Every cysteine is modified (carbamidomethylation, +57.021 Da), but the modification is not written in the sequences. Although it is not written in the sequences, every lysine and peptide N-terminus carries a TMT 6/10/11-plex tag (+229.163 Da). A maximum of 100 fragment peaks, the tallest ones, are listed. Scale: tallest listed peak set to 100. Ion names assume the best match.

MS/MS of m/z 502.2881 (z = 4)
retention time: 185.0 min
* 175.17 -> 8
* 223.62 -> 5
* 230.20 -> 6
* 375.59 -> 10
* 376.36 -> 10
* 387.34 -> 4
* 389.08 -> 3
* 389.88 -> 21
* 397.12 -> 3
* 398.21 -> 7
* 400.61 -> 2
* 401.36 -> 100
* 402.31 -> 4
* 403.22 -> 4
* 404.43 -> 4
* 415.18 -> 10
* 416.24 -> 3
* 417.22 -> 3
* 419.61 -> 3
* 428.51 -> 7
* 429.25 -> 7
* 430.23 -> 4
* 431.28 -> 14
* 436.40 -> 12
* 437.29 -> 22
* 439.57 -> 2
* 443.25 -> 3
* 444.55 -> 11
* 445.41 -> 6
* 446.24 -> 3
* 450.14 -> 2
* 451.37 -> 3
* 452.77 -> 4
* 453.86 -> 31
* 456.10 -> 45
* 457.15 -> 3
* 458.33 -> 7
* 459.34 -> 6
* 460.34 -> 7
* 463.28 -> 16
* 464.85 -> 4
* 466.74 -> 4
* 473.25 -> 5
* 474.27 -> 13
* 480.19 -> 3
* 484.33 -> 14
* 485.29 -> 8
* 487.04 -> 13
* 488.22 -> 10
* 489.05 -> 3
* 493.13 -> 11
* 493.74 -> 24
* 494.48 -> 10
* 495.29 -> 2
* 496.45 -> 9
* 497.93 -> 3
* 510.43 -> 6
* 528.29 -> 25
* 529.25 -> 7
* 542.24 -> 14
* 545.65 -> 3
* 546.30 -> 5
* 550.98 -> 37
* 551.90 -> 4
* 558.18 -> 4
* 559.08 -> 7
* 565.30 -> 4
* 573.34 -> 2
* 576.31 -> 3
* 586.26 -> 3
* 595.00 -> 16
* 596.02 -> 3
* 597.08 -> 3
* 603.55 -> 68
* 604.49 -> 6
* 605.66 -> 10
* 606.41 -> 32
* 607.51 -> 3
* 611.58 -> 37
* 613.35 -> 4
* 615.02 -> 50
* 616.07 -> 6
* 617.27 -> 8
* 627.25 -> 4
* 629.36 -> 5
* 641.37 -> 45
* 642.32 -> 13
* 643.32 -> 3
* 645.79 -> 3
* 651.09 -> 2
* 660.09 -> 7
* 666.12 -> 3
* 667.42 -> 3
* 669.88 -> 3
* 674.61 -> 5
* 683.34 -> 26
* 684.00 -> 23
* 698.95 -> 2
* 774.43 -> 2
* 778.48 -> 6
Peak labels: 175.17 -> y1 +R, 401.36 -> y6++, 494.48 -> y8++ +AD, 550.98 -> y9++ +L, 615.02 -> y10++ +Q, 683.34 -> y11++ +H, 456.10 -> y11+++, 415.18 -> b2 +GQ, 528.29 -> b3 +L, 641.37 -> b4 +L, 778.48 -> b5 +H, 389.88 -> b5++, 453.86 -> b6++ +Q, 603.55 -> b9++ +LAD, 611.58 -> b14+++, 416.24 -> b2 isotope, 529.25 -> b3 isotope, 642.32 -> b4 isotope
Sequences that fit:
1) GQLLHQLADLIERDR, probability 99%
Mods: only the fixed ones
Formula: C84[13C]4H149N26[15N]O26
Theoretical neutral mass: 2005.1272 Da
Precursor error: -1.9 ppm
Intensity explained: 50%
Bond coverage: 8 of 14
From protein: Retinaldehyde dehydrogenase 3 (Aldh1a3, Q8K4D8)
Position in protein: 97-111
Taxon: Rattus norvegicus

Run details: The sample material stems from Rattus norvegicus. Sample details: strain: Han Wistar (RjHan:WI); time: 12 weeks on diet; diet: CDAA and CSAA animals mixed in one TMT plex. Enzymatic digestion was performed using trypsin. The measurements used Orbitrap Fusion Lumos as the mass spectrometer and CID for fragmentation. Fragments were measured at unit resolution, so match them within 0.5 m/z.